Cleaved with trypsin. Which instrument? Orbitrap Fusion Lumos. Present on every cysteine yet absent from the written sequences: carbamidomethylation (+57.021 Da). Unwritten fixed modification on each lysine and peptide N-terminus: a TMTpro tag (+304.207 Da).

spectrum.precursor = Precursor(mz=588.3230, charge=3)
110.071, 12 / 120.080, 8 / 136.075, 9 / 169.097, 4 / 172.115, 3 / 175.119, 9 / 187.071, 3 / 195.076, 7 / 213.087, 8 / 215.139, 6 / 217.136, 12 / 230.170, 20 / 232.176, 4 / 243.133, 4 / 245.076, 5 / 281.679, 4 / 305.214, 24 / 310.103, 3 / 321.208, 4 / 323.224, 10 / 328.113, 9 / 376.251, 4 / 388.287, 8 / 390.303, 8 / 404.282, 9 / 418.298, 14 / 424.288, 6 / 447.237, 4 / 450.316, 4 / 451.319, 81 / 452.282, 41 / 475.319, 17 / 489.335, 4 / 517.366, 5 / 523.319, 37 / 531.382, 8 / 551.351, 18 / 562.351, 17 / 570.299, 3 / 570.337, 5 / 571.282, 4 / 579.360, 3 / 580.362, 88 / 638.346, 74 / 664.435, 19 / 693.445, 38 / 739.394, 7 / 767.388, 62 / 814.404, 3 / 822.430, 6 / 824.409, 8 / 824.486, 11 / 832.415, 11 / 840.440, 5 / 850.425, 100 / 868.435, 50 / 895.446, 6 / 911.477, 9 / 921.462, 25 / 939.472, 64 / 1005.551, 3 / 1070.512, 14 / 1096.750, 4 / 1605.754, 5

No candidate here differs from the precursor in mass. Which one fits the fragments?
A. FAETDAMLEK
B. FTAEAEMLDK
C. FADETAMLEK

Result: C, FADETAMLEK. Series b and y, matched ions: 9 for A, 3 for B and 11 for C.

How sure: almost certain
Peak identities: 451.319 [y1] | 580.362 [y2] | 693.445 [y3] | 824.486 [y4] | 452.282 [b1] | 523.319 [b2] | 638.346 [b3] | 767.388 [b4] | 868.435 [b5] | 939.472 [b6] | 1070.512 [b7] | 562.351 [y2-H2O] | 281.679 [y2-H2O++] | 850.425 [b5-H2O] | 921.462 [b6-H2O] | 424.288 [a1] | 739.394 [a4] | 840.440 [a5] | 911.477 [a6] | 187.071 [internal AD] | 215.139 [internal LE-CO] | 243.133 [internal LE] | 245.076 [internal DE] | 120.080 [imm F] | 305.214 [tag ion]